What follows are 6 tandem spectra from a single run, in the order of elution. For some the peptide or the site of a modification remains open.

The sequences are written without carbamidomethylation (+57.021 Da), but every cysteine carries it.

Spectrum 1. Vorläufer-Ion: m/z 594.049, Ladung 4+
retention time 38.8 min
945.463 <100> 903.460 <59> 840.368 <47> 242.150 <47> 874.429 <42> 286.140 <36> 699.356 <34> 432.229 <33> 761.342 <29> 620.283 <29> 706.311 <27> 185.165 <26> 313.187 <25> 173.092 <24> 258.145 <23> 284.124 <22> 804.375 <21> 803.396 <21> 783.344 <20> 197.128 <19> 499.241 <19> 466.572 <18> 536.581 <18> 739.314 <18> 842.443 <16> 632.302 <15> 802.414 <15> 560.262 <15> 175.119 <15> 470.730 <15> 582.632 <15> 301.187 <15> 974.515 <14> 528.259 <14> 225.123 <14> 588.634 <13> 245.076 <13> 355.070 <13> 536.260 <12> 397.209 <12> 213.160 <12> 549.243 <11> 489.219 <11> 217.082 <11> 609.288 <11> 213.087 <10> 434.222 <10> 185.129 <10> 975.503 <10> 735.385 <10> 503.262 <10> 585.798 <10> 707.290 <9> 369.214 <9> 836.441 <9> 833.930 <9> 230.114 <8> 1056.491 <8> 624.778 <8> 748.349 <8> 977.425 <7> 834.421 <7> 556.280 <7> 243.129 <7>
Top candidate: GPELPDPPATPSENKPSDNKPGK with an M+1 precursor (90%)
Calculated monoisotopic mass: 2371.1656 Da | Share of listed intensity explained: 20% | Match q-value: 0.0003
Annotated peaks: {"284.124": "b3", "301.187": "y3", "369.214": "a4", "397.209": "b4", "434.222": "y12^3", "466.572": "y13^3", "556.280": "y16^3", "588.634": "y17^3", "609.288": "b6", "699.356": "y13^2", "803.396": "b8", "833.930": "y16^2", "842.443": "y8", "874.429": "b9"}

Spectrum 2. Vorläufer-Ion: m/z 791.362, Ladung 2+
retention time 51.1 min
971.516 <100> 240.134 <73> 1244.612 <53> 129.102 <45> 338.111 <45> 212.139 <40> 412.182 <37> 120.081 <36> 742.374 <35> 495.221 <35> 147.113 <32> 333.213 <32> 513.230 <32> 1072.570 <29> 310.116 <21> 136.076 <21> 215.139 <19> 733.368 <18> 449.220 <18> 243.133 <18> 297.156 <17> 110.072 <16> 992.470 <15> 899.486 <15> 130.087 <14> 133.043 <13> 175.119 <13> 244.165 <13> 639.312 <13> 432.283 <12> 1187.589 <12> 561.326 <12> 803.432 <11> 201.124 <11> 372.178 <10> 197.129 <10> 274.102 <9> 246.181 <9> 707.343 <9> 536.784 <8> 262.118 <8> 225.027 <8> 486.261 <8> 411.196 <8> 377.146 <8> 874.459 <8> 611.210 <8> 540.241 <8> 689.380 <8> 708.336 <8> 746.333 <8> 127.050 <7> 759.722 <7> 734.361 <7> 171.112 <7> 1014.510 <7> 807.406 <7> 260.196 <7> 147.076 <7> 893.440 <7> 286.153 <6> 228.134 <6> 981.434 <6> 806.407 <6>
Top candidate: S(ph)GLGDTPANQEVSVK (98%)
Calculated monoisotopic mass: 1580.7083 Da | Share of listed intensity explained: 63% | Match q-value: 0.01
Annotated peaks: {"127.050": "b2-98", "129.102": "y1-18", "130.087": "y1-17", "147.113": "y1", "171.112": "int GL", "225.027": "b2", "228.134": "int GLG", "240.134": "b3-98", "246.181": "y2", "274.102": "int GDT", "297.156": "b4-98", "310.116": "a3", "333.213": "y3", "338.111": "b3", "411.196": "int PANQ", "412.182": "b5-98", "432.283": "y4", "486.261": "y9^2", "513.230": "b6-98", "536.784": "y10^2", "540.241": "int PANQE", "561.326": "y5", "611.210": "b6", "639.312": "int PANQEV", "689.380": "y6", "742.374": "p-98^2", "803.432": "y7", "874.459": "y8", "971.516": "y9", "1072.570": "y10", "1187.589": "y11", "1244.612": "y12"}

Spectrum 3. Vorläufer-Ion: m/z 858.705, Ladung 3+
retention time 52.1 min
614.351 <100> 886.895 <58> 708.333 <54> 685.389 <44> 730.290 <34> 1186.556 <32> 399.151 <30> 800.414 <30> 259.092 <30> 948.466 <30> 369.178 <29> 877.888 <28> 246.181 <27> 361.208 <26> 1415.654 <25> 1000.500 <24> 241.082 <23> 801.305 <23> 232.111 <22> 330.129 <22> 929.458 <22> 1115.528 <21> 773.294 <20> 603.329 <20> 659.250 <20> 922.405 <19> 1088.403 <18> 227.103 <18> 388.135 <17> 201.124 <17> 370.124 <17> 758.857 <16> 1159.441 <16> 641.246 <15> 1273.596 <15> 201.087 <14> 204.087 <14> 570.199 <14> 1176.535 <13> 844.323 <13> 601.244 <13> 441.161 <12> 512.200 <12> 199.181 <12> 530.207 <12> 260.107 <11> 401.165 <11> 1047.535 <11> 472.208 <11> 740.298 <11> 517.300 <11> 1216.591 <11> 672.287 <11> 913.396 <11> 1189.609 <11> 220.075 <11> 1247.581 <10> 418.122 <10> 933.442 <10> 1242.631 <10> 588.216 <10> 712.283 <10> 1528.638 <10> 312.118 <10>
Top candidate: EEEEAAAAPEGDTGTDAEDAPGVDVK with an M+1 precursor (99%)
Calculated monoisotopic mass: 2572.0936 Da | Share of listed intensity explained: 58% | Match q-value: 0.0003
Annotated peaks: {"201.087": "int EA", "227.103": "int PE", "241.082": "b2-18", "246.181": "y2", "259.092": "b2", "312.118": "int EEA-18", "330.129": "int EEA", "361.208": "y3", "369.178": "int AAPE", "370.124": "b3-18", "388.135": "b3", "399.151": "int PEGD", "401.165": "int EEAA", "517.300": "y5", "570.199": "b5-18", "588.216": "b5", "614.351": "y6", "641.246": "b6-18", "659.250": "b6", "685.389": "y7", "712.283": "b7-18", "730.290": "b7", "800.414": "y8", "877.888": "y18-18^2", "886.895": "y18^2", "922.405": "y19^2", "929.458": "y9", "1000.500": "y10", "1115.528": "y11", "1273.596": "y13"}

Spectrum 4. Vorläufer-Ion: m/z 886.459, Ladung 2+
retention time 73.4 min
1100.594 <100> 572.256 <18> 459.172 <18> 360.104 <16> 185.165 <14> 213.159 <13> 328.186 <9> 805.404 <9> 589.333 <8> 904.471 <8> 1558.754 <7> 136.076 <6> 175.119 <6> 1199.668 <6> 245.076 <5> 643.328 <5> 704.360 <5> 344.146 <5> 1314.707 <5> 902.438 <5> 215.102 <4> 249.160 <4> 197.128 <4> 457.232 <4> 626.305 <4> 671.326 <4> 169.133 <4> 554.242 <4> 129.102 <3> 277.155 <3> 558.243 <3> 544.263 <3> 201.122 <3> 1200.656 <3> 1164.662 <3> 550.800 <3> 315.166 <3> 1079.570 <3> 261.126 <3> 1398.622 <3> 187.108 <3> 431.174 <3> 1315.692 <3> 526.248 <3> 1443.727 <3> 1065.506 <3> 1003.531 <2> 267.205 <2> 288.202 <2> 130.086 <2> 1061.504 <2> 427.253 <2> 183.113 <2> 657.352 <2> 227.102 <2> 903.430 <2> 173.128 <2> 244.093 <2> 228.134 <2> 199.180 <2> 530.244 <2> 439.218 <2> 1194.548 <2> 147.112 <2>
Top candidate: LVDEDVPVVTDTALER with an M+1 precursor (99%)
Calculated monoisotopic mass: 1769.9047 Da | Share of listed intensity explained: 78% | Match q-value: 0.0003
Annotated peaks: {"169.133": "int VP-28", "173.128": "int VT-28", "175.119": "y1", "183.113": "int VT-18", "185.165": "a2", "187.108": "int VD-28", "197.128": "int VP", "201.122": "int VT", "213.159": "b2", "215.102": "int VD", "245.076": "int DE", "328.186": "b3", "344.146": "int VDE", "360.104": "int DED", "439.218": "b4-18", "457.232": "b4", "459.172": "int VDED", "544.263": "a5", "550.800": "y10^2", "554.242": "b5-18", "572.256": "b5", "589.333": "y5", "643.328": "a6", "671.326": "b6", "704.360": "y6", "805.404": "y7", "904.471": "y8", "1003.531": "y9", "1100.594": "y10", "1199.668": "y11", "1314.707": "y12", "1443.727": "y13", "1558.754": "y14"}

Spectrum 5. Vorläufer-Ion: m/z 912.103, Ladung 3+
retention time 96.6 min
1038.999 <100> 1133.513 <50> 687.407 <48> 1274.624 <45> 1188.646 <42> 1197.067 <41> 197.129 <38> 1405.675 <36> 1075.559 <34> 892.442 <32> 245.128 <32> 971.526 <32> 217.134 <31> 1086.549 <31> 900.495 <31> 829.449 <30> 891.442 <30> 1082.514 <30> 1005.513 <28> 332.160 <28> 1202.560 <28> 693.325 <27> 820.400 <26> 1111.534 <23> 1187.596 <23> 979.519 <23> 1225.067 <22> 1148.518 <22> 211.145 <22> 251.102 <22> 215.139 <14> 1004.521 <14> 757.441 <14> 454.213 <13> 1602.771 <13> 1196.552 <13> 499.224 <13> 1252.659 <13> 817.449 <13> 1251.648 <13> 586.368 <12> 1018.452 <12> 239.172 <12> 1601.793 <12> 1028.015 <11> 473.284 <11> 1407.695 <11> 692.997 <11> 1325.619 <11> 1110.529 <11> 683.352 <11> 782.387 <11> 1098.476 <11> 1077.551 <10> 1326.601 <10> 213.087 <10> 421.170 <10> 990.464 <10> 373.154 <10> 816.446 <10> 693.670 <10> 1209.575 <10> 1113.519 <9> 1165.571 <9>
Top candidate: unidentified

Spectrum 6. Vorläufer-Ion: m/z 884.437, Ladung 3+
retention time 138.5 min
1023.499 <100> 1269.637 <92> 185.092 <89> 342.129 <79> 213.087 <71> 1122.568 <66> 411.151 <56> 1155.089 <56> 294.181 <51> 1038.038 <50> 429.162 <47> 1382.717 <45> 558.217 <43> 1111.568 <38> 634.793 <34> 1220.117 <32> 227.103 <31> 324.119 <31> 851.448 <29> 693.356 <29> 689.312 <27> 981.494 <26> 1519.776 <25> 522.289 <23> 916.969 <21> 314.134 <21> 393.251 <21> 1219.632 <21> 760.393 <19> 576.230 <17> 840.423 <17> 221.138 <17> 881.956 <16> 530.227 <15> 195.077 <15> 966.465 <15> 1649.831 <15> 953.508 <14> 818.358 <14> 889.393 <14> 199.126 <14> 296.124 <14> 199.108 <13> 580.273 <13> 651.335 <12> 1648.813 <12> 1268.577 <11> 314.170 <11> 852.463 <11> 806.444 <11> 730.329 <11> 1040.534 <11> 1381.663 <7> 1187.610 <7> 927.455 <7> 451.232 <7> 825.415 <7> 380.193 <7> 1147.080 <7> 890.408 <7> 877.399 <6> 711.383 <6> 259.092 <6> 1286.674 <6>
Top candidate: DPESFLEALEHLFVGDSLEEVFK with an M+1 precursor (99%)
Calculated monoisotopic mass: 2649.2850 Da | Share of listed intensity explained: 80% | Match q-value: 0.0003
Annotated peaks: {"185.092": "a2", "195.077": "b2-18", "199.108": "int PE-28", "213.087": "b2", "227.103": "int PE", "259.092": "int EE", "294.181": "y2", "314.134": "a3", "314.170": "int LEA", "324.119": "b3-18", "342.129": "b3", "380.193": "int LEH", "393.251": "y3", "411.151": "b4-18", "429.162": "b4", "451.232": "int ALEH", "522.289": "y4", "558.217": "b5-18", "576.230": "b5", "634.793": "b11^2", "651.335": "y5", "689.312": "b6", "760.393": "y13^2", "818.358": "b7", "851.448": "y7", "889.393": "b8", "916.969": "y16^2", "981.494": "y17^2", "1023.499": "y9", "1038.038": "y18^2", "1111.568": "y19^2", "1122.568": "y10", "1155.089": "y20^2", "1268.577": "b11", "1269.637": "y11", "1381.663": "b12", "1382.717": "y12", "1519.776": "y13", "1648.813": "y14"}

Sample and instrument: The material is from Giardia lamblia ATCC 50803. Proteomic comparison of two UV-mutagenesis-derived, in vitro selected metronidazole-resistant Giardia intestinalis lines (M1, M2) and a spontaneous sensitive revertant (M1NR) with their parental line WB-C6, to find changes underlying metronidazole resistance. Four replicates per line were grown without metronidazole; M1 was also grown with 20 µM metronidazole. Recorded for this sample: material: trophozoite cells; medium: TYI-S-33; strain: WB-C6; genotype: parental, metronidazole sensitive. The proteins had been digested by trypsin. Note that the data were acquired on Q Exactive Plus with HCD fragmentation.